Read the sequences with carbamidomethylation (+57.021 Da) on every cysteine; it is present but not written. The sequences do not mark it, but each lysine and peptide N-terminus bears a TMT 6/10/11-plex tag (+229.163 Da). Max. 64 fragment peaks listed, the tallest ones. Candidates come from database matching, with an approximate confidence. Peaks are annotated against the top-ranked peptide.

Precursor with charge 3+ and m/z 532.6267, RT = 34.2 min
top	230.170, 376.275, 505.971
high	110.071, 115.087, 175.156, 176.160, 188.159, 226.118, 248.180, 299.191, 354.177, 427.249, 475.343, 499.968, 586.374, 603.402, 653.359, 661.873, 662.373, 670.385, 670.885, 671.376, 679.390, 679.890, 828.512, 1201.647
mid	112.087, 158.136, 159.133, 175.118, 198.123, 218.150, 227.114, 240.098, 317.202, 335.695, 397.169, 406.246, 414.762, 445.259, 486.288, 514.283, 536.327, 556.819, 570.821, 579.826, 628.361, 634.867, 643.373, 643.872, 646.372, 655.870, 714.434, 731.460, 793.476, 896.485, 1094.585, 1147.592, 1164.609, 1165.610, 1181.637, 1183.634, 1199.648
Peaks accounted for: {"y1 +K": 376.275, "y2 +V": 475.343, "y3 +Q": 603.402, "y4 +Q": 731.460, "y5 +P": 828.512, "y5++": 414.762, "b1 +S": 317.202, "b2 +Q": 445.259, "y3-NH3": 586.374, "y4-NH3": 714.434, "y5-NH3++": 406.246, "b2-H2O": 427.249, "b3-H3PO4": 514.283, "b4-H3PO4": 670.385, "b4-H3PO4++": 335.695, "parent-H3PO4+++": 499.968, "internal-PQQ": 354.177, "Imm-R-NH3": 112.087, "intact tag": 230.170}
Top candidate: SQS[+79.9663]RPQQVK
Certainty: 0.55
Other possibilities: S[+79.9663]QSRPQQVK (0.45)
Source protein: Prickle-like protein 1 (PRICKLE1, Q96MT3)
Measured neutral mass: 1594.858 Da

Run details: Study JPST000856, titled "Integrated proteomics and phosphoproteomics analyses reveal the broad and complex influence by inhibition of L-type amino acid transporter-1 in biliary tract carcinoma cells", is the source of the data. Sample origin: Homo sapiens. Sample details: strain: KKU-100; material: biliary tract cancer cells; extract: IMAC phosphopeptide enrichment. The proteins underwent trypsin digestion. MS/MS acquired on Q Exactive.